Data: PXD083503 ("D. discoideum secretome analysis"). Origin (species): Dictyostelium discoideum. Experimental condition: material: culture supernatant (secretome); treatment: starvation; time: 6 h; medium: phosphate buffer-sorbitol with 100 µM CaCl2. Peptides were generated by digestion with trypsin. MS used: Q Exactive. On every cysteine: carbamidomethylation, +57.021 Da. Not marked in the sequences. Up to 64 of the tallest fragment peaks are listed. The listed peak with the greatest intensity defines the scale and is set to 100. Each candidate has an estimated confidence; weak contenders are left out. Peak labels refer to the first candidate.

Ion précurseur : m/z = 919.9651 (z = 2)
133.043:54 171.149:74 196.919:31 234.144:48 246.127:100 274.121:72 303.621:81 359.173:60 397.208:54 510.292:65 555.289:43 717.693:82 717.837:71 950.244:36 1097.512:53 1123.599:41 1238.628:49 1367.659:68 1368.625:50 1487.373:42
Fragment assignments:
171.149 → a2
1367.659 → y12
510.292 → y4
359.173 → b3
133.043 → immonium C(cam)
397.208 → y3
1238.628 → y11
234.144 → y2
1123.599 → y10
Candidate peptides:
1. VVCLEDGSIENIIYSK | 90%
Modifications: only the fixed ones
Calculated monoisotopic mass: 1837.9132 Da
Intensity explained: 44%
Backbone bonds with an ion: 7 of 15
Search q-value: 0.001
Source protein: Uncharacterized protein (DDB_G0286291, Q54LZ4)
Taxon: Dictyostelium discoideum
Measured neutral mass: 1837.916 Da